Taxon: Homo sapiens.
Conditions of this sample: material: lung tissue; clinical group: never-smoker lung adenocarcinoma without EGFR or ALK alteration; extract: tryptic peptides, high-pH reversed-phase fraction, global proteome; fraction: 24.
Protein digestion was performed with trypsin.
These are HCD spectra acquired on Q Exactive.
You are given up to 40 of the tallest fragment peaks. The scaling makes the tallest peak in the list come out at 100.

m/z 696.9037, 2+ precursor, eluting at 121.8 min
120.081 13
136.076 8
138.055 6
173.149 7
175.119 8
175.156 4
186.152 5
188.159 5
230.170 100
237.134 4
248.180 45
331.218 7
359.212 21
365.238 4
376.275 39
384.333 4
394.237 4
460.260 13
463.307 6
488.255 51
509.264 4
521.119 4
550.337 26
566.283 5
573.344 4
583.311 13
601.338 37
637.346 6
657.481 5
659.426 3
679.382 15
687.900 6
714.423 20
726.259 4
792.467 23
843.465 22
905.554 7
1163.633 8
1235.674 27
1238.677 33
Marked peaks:
230.170  whole tag
331.218  a1
359.212  b1
376.275  y1
460.260  a2
463.307  y2
488.255  b2
550.337  y3
573.344  a3
601.338  b3
679.382  y4
687.900  precursor-H2O 2+
714.423  b4
792.467  y5
843.465  b5
905.554  y6
Potential peptides:
  [TMT6plex]-EEILESSK[TMT6plex]	almost certain, 99%
Modifications: a TMT 6/10/11-plex tag on the N-terminus and a TMT 6/10/11-plex tag on K8; Formula: C55[13C]8H107N11[15N]2O21; Precursor mass error: +1.1 ppm; Intensity explained: 64%; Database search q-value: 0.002; From protein: Zinc finger protein 318 (ZNF318, Q5VUA4); Measured neutral mass: 1391.793 Da; Order not fixed by the main ion series: none